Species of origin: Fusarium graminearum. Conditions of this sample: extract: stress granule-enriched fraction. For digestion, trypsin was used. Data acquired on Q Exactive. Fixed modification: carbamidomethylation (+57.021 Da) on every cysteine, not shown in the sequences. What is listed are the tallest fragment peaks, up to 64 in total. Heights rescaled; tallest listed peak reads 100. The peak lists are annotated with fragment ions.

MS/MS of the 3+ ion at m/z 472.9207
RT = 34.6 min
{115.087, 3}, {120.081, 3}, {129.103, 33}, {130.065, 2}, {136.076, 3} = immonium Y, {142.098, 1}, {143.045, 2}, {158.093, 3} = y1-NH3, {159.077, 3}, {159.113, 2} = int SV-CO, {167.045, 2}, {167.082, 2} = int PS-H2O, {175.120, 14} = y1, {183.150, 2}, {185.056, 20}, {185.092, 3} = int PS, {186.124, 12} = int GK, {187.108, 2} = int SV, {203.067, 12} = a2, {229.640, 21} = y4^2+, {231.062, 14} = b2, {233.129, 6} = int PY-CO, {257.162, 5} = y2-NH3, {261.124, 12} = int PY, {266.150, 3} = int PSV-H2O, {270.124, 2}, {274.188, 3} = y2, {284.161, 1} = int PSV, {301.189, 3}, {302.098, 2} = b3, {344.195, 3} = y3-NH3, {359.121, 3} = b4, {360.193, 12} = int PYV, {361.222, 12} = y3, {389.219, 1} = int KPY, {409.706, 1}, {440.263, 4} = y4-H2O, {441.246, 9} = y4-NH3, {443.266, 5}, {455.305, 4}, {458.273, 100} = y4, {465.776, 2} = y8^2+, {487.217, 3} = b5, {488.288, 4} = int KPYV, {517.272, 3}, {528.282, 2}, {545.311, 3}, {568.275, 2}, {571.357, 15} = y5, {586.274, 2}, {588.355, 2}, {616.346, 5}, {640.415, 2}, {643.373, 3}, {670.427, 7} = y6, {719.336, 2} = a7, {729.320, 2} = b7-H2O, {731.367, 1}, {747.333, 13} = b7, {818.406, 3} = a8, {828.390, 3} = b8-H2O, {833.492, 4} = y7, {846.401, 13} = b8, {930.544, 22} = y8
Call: DDAGKPYVLPSVR, very high, 99%
Modified residues: none | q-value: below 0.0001 | From protein: Aspartate aminotransferase (FUG_LOCUS296850, A0A4U9FAG3) | Species: Gibberella zeae | Neutral mass: 1415.740 Da | Residues whose order the peaks leave open: none